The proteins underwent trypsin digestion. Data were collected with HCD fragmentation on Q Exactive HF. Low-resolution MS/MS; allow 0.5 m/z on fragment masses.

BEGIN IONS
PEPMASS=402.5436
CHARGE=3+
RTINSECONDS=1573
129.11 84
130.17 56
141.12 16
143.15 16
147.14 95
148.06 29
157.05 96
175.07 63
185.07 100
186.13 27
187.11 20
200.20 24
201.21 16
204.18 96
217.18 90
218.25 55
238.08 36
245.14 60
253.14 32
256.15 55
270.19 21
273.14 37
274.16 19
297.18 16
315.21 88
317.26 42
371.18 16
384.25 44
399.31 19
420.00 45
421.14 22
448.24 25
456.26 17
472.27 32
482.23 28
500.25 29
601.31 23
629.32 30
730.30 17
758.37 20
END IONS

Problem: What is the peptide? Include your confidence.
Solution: LRETEEMLGK
Conf.: confident, 99%
Other contenders: none in contention

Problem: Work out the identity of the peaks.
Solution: y1-H2O (129.11) | y1 (147.14) | b3++ (200.20) | y2 (204.18) | b2-NH3 (253.14) | b2 (270.19) | b5++ (315.21) | y3 (317.26) | b3 (399.31) | y4 (448.24) | b4-H2O (482.23) | b4 (500.25) | b5 (629.32) | b6 (758.37)

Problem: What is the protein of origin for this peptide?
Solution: Charged multivesicular body protein 4c (CHMP4C, Q96CF2), residues 29 to 38.

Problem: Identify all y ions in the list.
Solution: y1, y2, y3 and y4.